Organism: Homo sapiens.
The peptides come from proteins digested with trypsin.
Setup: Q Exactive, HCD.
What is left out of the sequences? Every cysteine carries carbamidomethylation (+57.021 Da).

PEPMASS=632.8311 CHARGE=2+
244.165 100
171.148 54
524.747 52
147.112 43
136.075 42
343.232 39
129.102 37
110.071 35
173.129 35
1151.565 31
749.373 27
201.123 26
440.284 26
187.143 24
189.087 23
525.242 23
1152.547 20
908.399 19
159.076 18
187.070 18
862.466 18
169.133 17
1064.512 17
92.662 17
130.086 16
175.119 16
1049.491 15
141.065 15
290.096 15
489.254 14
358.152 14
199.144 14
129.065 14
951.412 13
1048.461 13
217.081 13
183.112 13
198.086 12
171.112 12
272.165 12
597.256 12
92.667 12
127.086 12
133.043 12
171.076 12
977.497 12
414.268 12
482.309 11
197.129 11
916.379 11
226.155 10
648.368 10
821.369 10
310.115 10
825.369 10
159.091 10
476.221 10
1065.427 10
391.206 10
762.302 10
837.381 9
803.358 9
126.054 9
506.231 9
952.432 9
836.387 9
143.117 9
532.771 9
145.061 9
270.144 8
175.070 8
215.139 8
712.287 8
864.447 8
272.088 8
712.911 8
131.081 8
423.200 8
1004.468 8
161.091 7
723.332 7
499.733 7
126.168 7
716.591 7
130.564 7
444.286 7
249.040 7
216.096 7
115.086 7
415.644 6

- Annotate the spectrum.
  110.071 immonium H | 129.102 y1-18 | 130.086 y1-17 | 147.112 y1 | 173.129 a2 | 183.112 b2-18 | 201.123 b2 | 226.155 y2-18 | 244.165 y2 | 270.144 b3-18 | 272.088 int(SSD-18) | 290.096 int(SSD) | 310.115 int(DGH) | 343.232 y3 | 391.206 int(GHPV) | 423.200 int(LDGH) | 440.284 y4 | 489.254 y9^2 | 532.771 y10^2 | 825.369 b8 | 862.466 y8 | 977.497 y9 | 1151.565 y11

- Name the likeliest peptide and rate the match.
  1. ISSDLDGHPVPK: 99%

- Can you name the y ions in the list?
  y1, y2, y3, y4, y8, y9, y10 and y11.

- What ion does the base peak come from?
  The ion at m/z 244.165 is y2, corresponding to the last 2 residues (PK), charge 1+.